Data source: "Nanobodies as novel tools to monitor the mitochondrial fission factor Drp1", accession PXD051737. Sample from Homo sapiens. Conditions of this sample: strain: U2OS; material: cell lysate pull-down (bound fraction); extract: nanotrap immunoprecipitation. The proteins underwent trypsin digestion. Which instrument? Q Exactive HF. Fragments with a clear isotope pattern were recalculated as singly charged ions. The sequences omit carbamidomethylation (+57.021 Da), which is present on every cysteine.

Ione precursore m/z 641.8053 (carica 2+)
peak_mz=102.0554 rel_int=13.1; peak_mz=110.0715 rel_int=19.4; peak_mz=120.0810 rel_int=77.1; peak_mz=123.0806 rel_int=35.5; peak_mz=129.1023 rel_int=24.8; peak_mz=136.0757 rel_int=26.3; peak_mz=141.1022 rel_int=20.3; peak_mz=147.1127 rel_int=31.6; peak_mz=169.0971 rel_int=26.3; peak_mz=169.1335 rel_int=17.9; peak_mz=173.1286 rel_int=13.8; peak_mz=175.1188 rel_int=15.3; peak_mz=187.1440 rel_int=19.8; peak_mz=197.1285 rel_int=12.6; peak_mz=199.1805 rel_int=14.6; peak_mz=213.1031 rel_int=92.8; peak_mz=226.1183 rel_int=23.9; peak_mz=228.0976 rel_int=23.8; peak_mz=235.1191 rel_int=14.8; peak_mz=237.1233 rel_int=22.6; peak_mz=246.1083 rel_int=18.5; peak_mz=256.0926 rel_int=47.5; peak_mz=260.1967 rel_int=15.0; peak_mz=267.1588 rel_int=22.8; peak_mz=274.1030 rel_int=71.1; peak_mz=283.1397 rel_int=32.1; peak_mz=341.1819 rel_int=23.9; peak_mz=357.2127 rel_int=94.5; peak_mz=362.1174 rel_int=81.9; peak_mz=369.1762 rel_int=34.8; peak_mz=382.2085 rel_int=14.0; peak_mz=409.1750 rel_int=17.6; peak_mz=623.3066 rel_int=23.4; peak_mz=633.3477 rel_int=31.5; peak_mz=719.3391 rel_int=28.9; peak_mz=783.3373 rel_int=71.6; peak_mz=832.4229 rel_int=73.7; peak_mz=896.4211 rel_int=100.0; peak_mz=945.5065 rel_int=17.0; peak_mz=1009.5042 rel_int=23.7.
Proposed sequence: DGTILCTLM(ox)N(deam)K (0.99)
Mods: oxidation on M9 and deamidation on N10
Elemental formula: C52H91N13O20S2
Explained intensity: 42%
Bonds covered: 6 of 10
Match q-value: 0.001
Protein: Calponin-2 (CNN2, Q99439)
Protein positions: 56-66
Species: Homo sapiens
Neutral mass: 1281.596 Da
Order taken from the database: D1-T3, T7-L8, M9-N10
Ion assignments: y1-H2O = 129.1023; y1 = 147.1127; a3 = 246.1083; b3-H2O = 256.0926; b3 = 274.1030; b4-H2O = 369.1762; y3 = 409.1750; y5 = 623.3066; y6-CH4SO = 719.3391; y6 = 783.3373; y7-CH4SO = 832.4229; y7 = 896.4211; y8-CH4SO = 945.5065; y8 = 1009.5042